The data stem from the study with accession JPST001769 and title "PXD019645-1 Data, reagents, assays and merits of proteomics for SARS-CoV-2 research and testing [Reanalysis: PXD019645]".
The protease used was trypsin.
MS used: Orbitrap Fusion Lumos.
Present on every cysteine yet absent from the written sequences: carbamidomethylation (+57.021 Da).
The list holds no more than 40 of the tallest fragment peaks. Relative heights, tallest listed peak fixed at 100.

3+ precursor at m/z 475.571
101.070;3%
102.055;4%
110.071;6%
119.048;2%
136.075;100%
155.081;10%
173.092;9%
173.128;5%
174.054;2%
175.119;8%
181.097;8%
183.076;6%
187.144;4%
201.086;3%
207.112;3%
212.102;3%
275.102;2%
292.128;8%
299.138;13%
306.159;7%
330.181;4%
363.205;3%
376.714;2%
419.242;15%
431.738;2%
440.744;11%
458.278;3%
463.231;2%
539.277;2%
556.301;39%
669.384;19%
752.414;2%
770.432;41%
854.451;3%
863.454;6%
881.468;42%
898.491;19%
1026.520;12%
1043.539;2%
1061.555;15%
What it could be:
- EAYYQTLHLMR (prob. 99%)
Monoisotopic mass: 1423.6918 Da; Matched intensity: 80%; Cleavages seen: 9 of 10; Precursor neutral mass: 1423.691 Da; Residues the ladder does not order: E1-A2
Explained peaks:
101.07: immonium Q
102.06: a1
110.07: immonium H
136.08: immonium Y
173.09: a2
175.12: y1
183.08: b2-H2O
201.09: b2
292.13: internal-YQ
306.16: y2
376.71: y6-H2O^2+
419.24: y3
440.74: y7-H2O^2+
539.28: y4-NH3
556.30: y4
669.38: y5
752.41: y6-H2O
770.43: y6
881.47: y7-NH3
898.49: y7
1043.54: y8-H2O
1061.56: y8